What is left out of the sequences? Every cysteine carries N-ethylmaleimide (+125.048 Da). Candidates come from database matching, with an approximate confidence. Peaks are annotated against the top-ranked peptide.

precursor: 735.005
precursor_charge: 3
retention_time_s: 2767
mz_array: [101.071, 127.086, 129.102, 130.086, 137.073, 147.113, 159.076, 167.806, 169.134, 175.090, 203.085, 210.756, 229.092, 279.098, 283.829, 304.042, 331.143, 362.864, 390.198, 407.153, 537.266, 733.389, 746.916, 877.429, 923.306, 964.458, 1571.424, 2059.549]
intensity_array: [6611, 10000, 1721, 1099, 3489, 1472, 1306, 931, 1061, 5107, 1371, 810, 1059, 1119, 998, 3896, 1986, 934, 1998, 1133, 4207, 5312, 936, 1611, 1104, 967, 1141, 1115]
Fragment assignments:
147.113  y1 +K
390.198  y3 +NE
537.266  y4 +F
733.389  y6 +PV
203.085  b2 +AM
331.143  b3 +Q
129.102  y1-H2O
130.086  y1-NH3
175.090  a2
229.092  int GGN
407.153  int QYD
101.071  Imm-Q
Ranking:
- AMQYDLSTTGGNSGSPVFNEK	very likely
Mods: none | Chemical formula: C93H143N25O35S | Monoisotopic mass: 2201.9899 Da | Intensity explained: 51% | Bond coverage: 6 of 20 | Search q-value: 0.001 | Source protein: Glutamyl endopeptidase (sspA, P0C1U8) | Specificity: one end was not made by the enzyme | Order not shown by the fragments: A1-M2, Y4-S15, P16-V17, N19-E20

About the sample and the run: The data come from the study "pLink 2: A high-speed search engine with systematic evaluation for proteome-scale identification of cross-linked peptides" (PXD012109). Sample organism: Escherichia coli. Sample details: material: periplasmic proteins; medium: M9 medium; mixed: unlabeled and 15N-labeled cells; fraction: 7. The digestion used trypsin. The mass spectrometer used was Q Exactive, with HCD as the fragmentation method.